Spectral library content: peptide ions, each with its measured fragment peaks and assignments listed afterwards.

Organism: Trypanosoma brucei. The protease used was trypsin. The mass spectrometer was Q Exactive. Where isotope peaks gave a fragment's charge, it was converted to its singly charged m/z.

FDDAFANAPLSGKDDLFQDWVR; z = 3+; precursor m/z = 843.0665
> mz 101.072 intens 482 = Imm-Q
> mz 120.081 intens 10000 = Imm-F
> mz 129.102 intens 740
> mz 141.102 intens 351
> mz 147.112 intens 444
> mz 175.119 intens 2023 = y1
> mz 183.150 intens 709
> mz 186.088 intens 474 = int. AN
> mz 191.118 intens 494 = int. AF-CO
> mz 197.127 intens 375
> mz 200.139 intens 1942
> mz 212.103 intens 495
> mz 217.097 intens 348
> mz 219.114 intens 479 = int. AF
> mz 228.134 intens 1707
> mz 235.108 intens 1678 = a2
> mz 262.152 intens 784
> mz 263.103 intens 1450 = b2
> mz 298.179 intens 386
> mz 302.099 intens 469 = int. DDA
> mz 354.671 intens 421
> mz 378.129 intens 2551 = b3
> mz 449.166 intens 1075 = b4
> mz 460.264 intens 2117 = y3
> mz 516.284 intens 936
> mz 585.309 intens 336
> mz 662.335 intens 355
> mz 703.359 intens 390 = y5
> mz 733.855 intens 492
> mz 817.398 intens 2104
> mz 850.415 intens 535 = y6
> mz 931.480 intens 410
> mz 957.964 intens 367 = y17-NH3(2+)
> mz 963.495 intens 621 = y7
> mz 1040.512 intens 1218
> mz 1193.542 intens 732 = y9
> mz 1675.825 intens 617
> mz 1675.850 intens 8535 = y14
> mz 1746.861 intens 874 = y15
> mz 1931.953 intens 2230 = y17
Match confidence: 99%

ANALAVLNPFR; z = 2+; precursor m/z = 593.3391
> mz 120.081 intens 1732 = Imm-F
> mz 129.103 intens 1249
> mz 136.076 intens 2289
> mz 147.113 intens 513
> mz 157.134 intens 1677 = int. AL-CO
> mz 158.093 intens 484 = a2
> mz 169.061 intens 681 = b2-NH3
> mz 175.119 intens 1006 = y1
> mz 185.129 intens 2462 = int. AL
> mz 186.088 intens 5454 = b2
> mz 199.181 intens 1195
> mz 200.140 intens 785
> mz 212.103 intens 471 = int. NP
> mz 227.176 intens 652
> mz 231.113 intens 492
> mz 245.186 intens 1166
> mz 249.124 intens 1799
> mz 257.125 intens 5474 = b3
> mz 259.108 intens 784
> mz 277.119 intens 3374
> mz 285.010 intens 511
> mz 302.150 intens 1716
> mz 325.187 intens 1339 = int. LNP
> mz 330.145 intens 2969
> mz 348.156 intens 6553
> mz 353.182 intens 769 = b4-NH3
> mz 355.070 intens 1302
> mz 370.208 intens 851 = b4
> mz 396.227 intens 467
> mz 402.213 intens 1155 = y3-NH3
> mz 419.240 intens 1553 = y3
> mz 516.255 intens 481 = y4-NH3
> mz 533.284 intens 2252 = y4
> mz 646.368 intens 4434 = y5
> mz 743.430 intens 1039
> mz 745.437 intens 5337 = y6
> mz 816.473 intens 10000 = y7
> mz 929.558 intens 3164 = y8
> mz 958.519 intens 675
> mz 1000.598 intens 1357 = y9
Match confidence: 99%